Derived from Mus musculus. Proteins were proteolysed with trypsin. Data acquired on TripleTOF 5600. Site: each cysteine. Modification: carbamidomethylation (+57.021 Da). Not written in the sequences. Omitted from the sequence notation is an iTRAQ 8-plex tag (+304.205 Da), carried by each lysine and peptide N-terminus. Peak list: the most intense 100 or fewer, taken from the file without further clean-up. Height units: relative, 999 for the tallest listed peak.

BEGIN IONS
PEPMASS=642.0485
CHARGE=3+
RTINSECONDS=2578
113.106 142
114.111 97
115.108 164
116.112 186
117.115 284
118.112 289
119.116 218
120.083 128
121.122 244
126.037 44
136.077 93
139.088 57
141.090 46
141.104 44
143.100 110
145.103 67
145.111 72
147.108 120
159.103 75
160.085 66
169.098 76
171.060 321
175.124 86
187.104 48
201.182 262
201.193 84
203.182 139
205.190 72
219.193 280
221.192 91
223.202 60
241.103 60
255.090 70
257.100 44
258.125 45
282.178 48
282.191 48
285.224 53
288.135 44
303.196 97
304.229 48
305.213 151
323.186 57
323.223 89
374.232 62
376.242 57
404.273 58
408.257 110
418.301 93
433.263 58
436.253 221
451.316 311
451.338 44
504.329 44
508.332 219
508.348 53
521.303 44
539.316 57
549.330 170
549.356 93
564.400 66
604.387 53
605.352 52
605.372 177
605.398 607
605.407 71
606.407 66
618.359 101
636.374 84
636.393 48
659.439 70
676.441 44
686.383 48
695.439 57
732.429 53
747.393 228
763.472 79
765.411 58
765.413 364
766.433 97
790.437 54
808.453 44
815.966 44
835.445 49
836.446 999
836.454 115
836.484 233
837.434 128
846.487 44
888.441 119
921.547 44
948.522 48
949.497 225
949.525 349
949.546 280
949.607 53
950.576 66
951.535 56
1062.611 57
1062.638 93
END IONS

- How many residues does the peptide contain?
  Length: 13 residues.

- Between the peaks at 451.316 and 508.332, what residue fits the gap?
  Gap: 57.016 | Match: glycine (G) | Residue mass: 57.021

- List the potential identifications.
  MLSEALLVSAPGK, probability 99%

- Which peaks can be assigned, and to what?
  836.446,b5
605.398,y3
765.413,b4
949.525,b6
451.316,y1
118.112,tag reporter
117.115,tag reporter
121.122,tag reporter
747.393,b4-H2O
436.253,b1
508.332,y2
119.116,tag reporter
116.112,tag reporter
549.330,b2
115.108,tag reporter
305.213,tag ion
113.106,tag reporter
408.257,a1
618.359,b3-H2O
114.111,tag reporter
303.196,y3^2
636.374,b3
763.472,y5
1062.611,b7
676.441,y4
808.453,a5

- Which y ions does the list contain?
  y1, y2, y3, y4 and y5.

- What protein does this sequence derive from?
  Mevalonate kinase (Mvk, Q9R008), residues 1 to 13.